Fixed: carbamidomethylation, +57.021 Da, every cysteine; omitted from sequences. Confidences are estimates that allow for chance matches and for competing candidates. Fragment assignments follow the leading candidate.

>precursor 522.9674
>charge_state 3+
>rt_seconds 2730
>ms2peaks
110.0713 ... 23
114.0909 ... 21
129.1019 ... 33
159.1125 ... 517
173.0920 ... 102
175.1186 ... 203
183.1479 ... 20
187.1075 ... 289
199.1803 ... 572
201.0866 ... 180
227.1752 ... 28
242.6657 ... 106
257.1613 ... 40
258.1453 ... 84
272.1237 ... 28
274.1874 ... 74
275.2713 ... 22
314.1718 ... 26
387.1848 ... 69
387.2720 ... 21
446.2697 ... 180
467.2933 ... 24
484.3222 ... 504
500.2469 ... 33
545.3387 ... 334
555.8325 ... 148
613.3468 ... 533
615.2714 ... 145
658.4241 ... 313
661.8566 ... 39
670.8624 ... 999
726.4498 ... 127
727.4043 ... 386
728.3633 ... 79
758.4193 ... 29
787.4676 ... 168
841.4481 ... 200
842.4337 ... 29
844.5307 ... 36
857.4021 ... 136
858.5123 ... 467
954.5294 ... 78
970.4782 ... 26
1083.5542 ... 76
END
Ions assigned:
- y1, 175.1186
- a2, 199.1803
- b2, 227.1752
- y4++, 242.6657
- y2-NH3, 257.1613
- y2, 274.1874
- y3, 387.2720
- y4-NH3, 467.2933
- y4, 484.3222
- int(IDDR), 500.2469
- y9++, 555.8325
- y10++, 613.3468
- y11-H2O++, 661.8566
- y11++, 670.8624
- y6, 726.4498
- y12++, 727.4043
- b7, 841.4481
- b8, 954.5294
Likeliest peptide: LIDDRIDLEPIVR (near certain, 99%)
PTMs: none
Elemental formula: C69H119N19O22
Calculated monoisotopic mass: 1565.8777 Da
Precursor mass error: +1.7 ppm
Intensity explained: 55%
Bonds covered: 10 of 12
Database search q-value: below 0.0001
From protein: Metal-binding protein (RAM_09105, A0A9R0NTD8)
Residues: 127-139
Order not fixed by the main ion series: R5-D7

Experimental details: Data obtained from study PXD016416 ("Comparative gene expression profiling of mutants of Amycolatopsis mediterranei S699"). The origin of the sample is Amycolatopsis mediterranei S699. Experimental condition: material: cells. The proteins had been digested by trypsin. Instrument of acquisition: Q Exactive.